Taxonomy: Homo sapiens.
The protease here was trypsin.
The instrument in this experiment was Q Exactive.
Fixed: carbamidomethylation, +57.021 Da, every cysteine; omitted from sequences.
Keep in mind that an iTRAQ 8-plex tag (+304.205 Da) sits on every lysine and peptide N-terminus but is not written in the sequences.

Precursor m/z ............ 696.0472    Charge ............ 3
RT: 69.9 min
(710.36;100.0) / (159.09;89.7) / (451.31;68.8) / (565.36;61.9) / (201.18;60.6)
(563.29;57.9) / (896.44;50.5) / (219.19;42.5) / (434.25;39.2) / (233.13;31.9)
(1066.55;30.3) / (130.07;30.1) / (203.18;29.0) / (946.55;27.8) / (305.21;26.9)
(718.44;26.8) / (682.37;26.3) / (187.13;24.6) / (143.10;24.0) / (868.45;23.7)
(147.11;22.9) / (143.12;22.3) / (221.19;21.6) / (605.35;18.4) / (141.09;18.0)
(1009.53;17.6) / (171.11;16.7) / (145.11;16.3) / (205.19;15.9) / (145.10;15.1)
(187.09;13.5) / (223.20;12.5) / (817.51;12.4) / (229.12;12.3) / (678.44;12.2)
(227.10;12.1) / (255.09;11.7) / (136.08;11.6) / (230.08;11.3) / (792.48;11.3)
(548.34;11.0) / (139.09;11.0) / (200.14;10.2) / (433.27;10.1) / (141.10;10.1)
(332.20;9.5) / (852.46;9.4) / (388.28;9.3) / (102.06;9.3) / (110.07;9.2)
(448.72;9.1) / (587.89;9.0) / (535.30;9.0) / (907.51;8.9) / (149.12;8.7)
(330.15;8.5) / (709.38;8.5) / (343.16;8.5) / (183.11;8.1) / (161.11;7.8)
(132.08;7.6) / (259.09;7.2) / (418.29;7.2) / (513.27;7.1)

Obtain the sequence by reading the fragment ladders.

With a charge of 3+, the precursor at m/z 696.0472 amounts to 2085.120 Da as a neutral molecule.

Start at 19.018 (water plus a proton) and follow the y series from the C-terminus:
y1 451.31: +432.29 = K(+304.21)
y2 565.36: +114.05 = N
y3 678.44: +113.08 = L/I
y4 792.48: +114.04 = N
y5 907.51: +115.03 = D
Whole peptide (MH+) minus the last y ion: 1178.62 = a stretch that the mass alone does not identify

We read the b series from the N-terminus, starting from a proton (1.007):
b1 434.25: +433.24 = E with the terminal +304.21
b2 563.29: +129.04 = E
b3 710.36: +147.07 = F
b4 896.44: +186.08 = W
b5 1009.53: +113.09 = L/I
b6 1066.55: +57.02 = G

From b 1066.55, y 907.51 and the neutral mass: 113.07 = L/I

The sequence assigned to this spectrum is EEFWLGLDNLNK, and its computed mass is 2085.136 Da. The mass differences alone cannot distinguish L from I.

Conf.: 99%
Labelled peaks:
E immonium 102.06
int LG-CO 143.12
W immonium 159.09
int LG 171.11
int LD 229.12
int DN 230.08
cleaved tag 305.21
int LDN 343.16
b1 434.25
y1 451.31
a2 535.30
b2 563.29
y2 565.36
y3 678.44
a3 682.37
b3 710.36
y4 792.48
a4 868.45
b4 896.44
y5 907.51
b5 1009.53
b6 1066.55